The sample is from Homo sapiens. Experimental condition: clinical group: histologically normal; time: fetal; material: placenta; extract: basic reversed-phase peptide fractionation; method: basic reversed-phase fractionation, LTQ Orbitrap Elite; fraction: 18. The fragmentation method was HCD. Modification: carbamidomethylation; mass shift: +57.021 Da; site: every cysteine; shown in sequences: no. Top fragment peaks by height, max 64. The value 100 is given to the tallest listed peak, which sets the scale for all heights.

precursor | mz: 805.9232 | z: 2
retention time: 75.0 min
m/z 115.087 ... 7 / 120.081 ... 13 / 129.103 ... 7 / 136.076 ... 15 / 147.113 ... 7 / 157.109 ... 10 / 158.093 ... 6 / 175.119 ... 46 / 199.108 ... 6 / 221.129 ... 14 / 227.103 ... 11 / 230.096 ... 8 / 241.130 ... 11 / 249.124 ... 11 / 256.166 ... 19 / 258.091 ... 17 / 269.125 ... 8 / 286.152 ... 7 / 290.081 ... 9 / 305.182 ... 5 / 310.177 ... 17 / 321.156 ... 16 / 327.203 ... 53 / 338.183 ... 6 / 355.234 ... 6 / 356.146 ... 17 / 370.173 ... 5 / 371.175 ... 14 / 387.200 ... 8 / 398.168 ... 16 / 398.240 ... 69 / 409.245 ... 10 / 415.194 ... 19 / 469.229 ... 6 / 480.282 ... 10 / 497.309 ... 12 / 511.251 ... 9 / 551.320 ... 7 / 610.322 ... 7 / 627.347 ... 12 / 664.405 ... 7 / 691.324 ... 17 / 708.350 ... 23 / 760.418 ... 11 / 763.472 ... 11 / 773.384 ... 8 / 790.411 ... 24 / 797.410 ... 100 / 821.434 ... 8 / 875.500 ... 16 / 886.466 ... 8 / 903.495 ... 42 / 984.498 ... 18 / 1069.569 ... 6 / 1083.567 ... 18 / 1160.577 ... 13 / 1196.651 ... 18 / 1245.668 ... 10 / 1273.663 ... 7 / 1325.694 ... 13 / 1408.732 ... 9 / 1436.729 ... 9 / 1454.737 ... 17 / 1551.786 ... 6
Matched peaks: 136.076: imm. Y | 157.109: y1-H2O | 158.093: y1-NH3 | 175.119: y1 | 230.096: int(PC-CO) | 258.091: int(PC) | 269.125: b2-NH3 | 286.152: b2 | 321.156: y2-NH3 | 338.183: y2 | 371.175: int(LPC) | 387.200: a3 | 398.168: b3-NH3 | 415.194: b3 | 511.251: b4-NH3 | 610.322: b5-NH3 | 627.347: b5 | 691.324: y5-NH3 | 708.350: y5 | 773.384: b6-NH3 | 790.411: b6 | 797.410: precursor-NH3²⁺ | 821.434: y6 | 875.500: a7 | 886.466: b7-NH3 | 903.495: b7 | 984.498: y7 | 1083.567: y8 | 1160.577: b9 | 1196.651: y9 | 1245.668: a10 | 1273.663: b10 | 1325.694: y10 | 1408.732: a11 | 1436.729: b11 | 1454.737: y11
Candidates:
- REEIVYLPCIYR, 99%
Modifications: only the fixed ones | Elemental formula: C73H115N19O20S | Precursor error: +2.0 ppm | Bond coverage: 10 of 11 | Source protein: Methanethiol oxidase (SELENBP1, Q13228) | Protein positions: 23-34 | Protein's organism: Homo sapiens | Precursor neutral mass: 1609.832 Da